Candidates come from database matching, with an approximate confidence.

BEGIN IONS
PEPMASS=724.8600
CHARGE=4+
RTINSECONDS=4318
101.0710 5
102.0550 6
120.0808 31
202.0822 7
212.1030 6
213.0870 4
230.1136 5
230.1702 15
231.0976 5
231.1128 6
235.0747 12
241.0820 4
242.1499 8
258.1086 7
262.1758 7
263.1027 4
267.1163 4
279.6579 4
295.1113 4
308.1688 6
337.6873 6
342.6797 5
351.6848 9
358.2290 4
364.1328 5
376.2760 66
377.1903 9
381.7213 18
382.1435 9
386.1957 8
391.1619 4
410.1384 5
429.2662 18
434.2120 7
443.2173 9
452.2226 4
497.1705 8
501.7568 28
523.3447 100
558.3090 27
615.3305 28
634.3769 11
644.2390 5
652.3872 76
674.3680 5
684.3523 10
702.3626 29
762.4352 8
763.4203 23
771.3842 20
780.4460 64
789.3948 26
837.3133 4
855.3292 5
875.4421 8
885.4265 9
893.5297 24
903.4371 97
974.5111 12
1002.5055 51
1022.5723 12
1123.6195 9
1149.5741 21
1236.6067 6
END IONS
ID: [TMT6plex]-AGAEGSSNVFSM[Oxidation]FDQTQ[Deamidated]IQEFK[TMT6plex]
How sure: 80%
Other contenders: [TMT6plex]-AGAEGSSNVFSM[Oxidation]FDQTQIQEFK[TMT6plex] picked at isotope +1 - 15%
Protein match: Myosin regulatory light chain 11 (Myl11, P97457) | Taxon: Mus musculus
Assignments (best match): 101.07 [immonium Q] | 102.06 [immonium E] | 120.08 [immonium F] | 202.08 [internal SN] | 212.10 [internal QT-H2O] | 213.09 [internal TQ[Deamidated]-H2O] | 230.11 [internal QT] | 230.17 [tag ion] | 231.10 [internal TQ[Deamidated]] | 235.07 [internal SM[Oxidation]] | 242.15 [internal IQ] | 258.11 [internal QE] | 262.18 [y_2++] | 263.10 [internal FD] | 267.12 [internal M[Oxidation]F-CO] | 295.11 [internal M[Oxidation]F] | 358.23 [b_2] | 364.13 [internal FSM[Oxidation]-H2O] | 376.28 [y_1] | 381.72 [y_4-H2O++] | 382.14 [internal FSM[Oxidation]] | 391.16 [internal FDQ] | 410.14 [internal M[Oxidation]FD] | 429.27 [b_3] | 497.17 [internal SM[Oxidation]FD] | 523.34 [y_2] | 558.31 [b_4] | 615.33 [b_5] | 634.38 [y_3-H2O] | 652.39 [y_3] | 674.37 [a_6] | 684.35 [b_6-H2O] | 702.36 [b_6] | 762.44 [y_4-H2O] | 763.42 [y_4-NH3] | 771.38 [b_7-H2O] | 780.45 [y_4] | 789.39 [b_7] | 875.44 [a_8] | 885.43 [b_8-H2O] | 893.53 [y_5] | 903.44 [b_8] | 974.51 [a_9] | 1002.51 [b_9] | 1022.57 [y_6] | 1123.62 [y_7] | 1149.57 [b_10] | 1236.61 [b_11]

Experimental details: The sample under study is from Mus musculus. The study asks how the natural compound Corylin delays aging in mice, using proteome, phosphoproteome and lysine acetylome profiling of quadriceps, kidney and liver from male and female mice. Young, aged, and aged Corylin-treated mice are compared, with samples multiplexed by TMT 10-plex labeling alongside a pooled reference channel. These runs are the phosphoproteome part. Recorded for this sample: strain: C57BL/6J; material: quadriceps muscle; extract: TiO2 phosphopeptide enrichment (acetyl-lysine flow-through); sex: male; mixed groups: young, aged, aged + Corylin, pooled reference. The digest was prepared with trypsin. The mass spectrometer used for acquisition was Orbitrap Fusion Lumos.